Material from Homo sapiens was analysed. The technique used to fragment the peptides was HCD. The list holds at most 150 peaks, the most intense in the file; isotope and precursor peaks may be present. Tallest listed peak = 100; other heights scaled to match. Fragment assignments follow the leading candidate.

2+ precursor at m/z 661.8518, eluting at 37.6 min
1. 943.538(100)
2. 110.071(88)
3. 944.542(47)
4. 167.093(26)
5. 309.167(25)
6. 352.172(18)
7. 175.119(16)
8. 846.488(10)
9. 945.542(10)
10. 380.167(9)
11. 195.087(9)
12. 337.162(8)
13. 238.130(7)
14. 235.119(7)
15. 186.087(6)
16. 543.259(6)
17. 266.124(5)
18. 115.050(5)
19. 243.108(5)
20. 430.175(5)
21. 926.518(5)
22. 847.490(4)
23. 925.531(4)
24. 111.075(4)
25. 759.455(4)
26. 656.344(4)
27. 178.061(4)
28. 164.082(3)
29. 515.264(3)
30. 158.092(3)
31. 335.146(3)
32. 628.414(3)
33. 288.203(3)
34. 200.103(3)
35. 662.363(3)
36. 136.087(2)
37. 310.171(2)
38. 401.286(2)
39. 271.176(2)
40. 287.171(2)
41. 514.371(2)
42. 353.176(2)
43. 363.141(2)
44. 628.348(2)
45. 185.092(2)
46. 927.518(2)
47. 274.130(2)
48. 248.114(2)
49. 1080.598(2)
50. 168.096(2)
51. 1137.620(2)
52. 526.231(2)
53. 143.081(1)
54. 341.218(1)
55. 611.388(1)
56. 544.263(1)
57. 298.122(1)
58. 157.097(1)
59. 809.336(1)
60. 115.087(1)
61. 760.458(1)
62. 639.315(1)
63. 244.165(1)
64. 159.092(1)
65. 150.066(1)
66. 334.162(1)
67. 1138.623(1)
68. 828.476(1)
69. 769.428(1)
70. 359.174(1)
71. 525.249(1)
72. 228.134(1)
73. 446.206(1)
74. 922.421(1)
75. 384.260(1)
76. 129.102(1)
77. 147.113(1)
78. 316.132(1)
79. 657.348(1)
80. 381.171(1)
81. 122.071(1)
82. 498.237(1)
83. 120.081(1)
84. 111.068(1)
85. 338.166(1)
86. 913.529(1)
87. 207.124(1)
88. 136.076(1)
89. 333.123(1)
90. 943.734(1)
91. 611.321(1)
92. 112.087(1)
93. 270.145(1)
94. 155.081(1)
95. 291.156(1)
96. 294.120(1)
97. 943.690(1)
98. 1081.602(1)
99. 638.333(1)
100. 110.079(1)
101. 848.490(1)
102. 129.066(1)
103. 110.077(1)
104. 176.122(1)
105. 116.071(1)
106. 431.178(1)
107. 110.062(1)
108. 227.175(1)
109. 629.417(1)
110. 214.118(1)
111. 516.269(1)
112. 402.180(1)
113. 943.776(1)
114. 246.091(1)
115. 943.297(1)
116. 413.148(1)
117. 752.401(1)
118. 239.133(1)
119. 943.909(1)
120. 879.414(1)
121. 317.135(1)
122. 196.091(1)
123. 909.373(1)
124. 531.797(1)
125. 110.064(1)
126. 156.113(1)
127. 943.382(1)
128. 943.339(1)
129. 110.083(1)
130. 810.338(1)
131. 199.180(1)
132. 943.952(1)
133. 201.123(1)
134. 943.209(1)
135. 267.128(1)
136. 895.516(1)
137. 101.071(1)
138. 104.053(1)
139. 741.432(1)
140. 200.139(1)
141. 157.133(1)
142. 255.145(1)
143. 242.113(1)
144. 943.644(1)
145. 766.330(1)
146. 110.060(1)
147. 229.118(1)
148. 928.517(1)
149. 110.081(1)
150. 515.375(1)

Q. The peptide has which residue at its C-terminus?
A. It is arginine (R).

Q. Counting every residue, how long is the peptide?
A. Residues: 12.

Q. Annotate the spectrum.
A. 175.119 y1, 288.203 y2, 401.286 y3, 514.371 y4, 628.414 y5, 759.455 y6, 846.488 y7, 943.538 y8, 1080.598 y9, 1137.620 y10, 115.050 b1, 186.087 b2, 243.108 b3, 380.167 b4, 809.336 b8, 922.421 b9, 271.176 y2-17, 384.260 y3-17, 611.388 y5-17, 828.476 y7-18, 925.531 y8-18, 926.518 y8-17, 531.797 y9-18^2, 158.092 a2, 352.172 a4, 101.071 internal-AG-28, 129.066 internal-AG, 157.097 internal-PS-28, 167.093 internal-GH-28, 185.092 internal-PS, 195.087 internal-GH, 199.180 internal-LL-28, 200.139 internal-NL-28, 207.124 internal-HP-28, 227.175 internal-LL, 228.134 internal-NL, 235.119 internal-HP, 246.091 internal-MN, 266.124 internal-AGH, 298.122 internal-PSM-18, 316.132 internal-PSM, 333.123 internal-SMN, 341.218 internal-NLL, 359.174 internal-MNL, 430.175 internal-PSMN, 446.206 internal-SMNL, 543.259 internal-PSMNL, 656.344 internal-PSMNLL, 104.053 imm(M), 110.071 imm(H), 112.087 imm(R-17), 168.096 internal-GH-28 iso1, 176.122 y1 iso1, 196.091 internal-GH iso1, 267.128 internal-AGH iso1, 353.176 a4 iso1, 381.171 b4 iso1, 431.178 internal-PSMN iso1, 515.375 y4 iso1, 544.263 internal-PSMNL iso1, 629.417 y5 iso1, 657.348 internal-PSMNLL iso1, 760.458 y6 iso1, 810.338 b8 iso1, 847.490 y7 iso1, 848.490 y7 iso2, 927.518 y8-17 iso1, 928.517 y8-17 iso2, 1081.602 y9 iso1, 1138.623 y10 iso1

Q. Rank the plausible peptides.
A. [Carbamyl]-AAGHPSMNLLLR
Confidence: 0.99